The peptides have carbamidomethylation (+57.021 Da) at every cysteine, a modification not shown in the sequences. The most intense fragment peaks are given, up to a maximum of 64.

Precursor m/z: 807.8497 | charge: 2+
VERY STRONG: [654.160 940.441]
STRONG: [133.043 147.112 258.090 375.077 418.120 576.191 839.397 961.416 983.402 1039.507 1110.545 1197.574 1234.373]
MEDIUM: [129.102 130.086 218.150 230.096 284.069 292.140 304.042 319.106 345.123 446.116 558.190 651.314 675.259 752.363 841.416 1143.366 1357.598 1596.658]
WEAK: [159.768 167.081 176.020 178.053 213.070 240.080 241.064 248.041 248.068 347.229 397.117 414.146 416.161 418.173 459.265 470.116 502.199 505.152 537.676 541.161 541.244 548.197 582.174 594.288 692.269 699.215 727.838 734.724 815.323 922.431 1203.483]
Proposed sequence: CPCSAVTSTGSCSIK, 0.99
Calculated monoisotopic mass: 1613.6848 Da; Precursor error: +0.1 ppm; Bond coverage: 12 of 14; Source protein: Multiple epidermal growth factor-like domains protein 9 (MEGF9, Q9H1U4); Protein's organism: Homo sapiens
Ions assigned: 147.112 -> y1 | 347.229 -> y3 | 594.288 -> y5 | 651.314 -> y6 | 752.363 -> y7 | 839.397 -> y8 | 940.441 -> y9 | 1039.507 -> y10 | 1110.545 -> y11 | 1197.574 -> y12 | 1357.598 -> y13 | 727.838 -> y14 2+ | 258.090 -> b2 | 418.120 -> b3 | 505.152 -> b4 | 576.191 -> b5 | 675.259 -> b6 | 129.102 -> y1-H2O | 130.086 -> y1-NH3 | 922.431 -> y9-H2O | 240.080 -> b2-H2O | 133.043 -> a1 | 230.096 -> a2 | 548.197 -> a5 | 248.068 -> CS internal | 319.106 -> CSA internal | 345.123 -> PCS internal | 416.161 -> PCSA internal | 418.173 -> CSAV internal

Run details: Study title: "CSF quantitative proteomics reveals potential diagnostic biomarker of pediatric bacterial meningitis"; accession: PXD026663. Taxonomy: Homo sapiens. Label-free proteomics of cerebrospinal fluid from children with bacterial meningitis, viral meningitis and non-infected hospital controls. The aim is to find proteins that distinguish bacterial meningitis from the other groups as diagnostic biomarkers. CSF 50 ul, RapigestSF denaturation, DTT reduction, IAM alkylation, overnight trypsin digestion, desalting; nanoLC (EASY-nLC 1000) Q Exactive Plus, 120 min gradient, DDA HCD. For digestion, trypsin was used. Charge deconvolution was applied to those fragments whose charge was readable.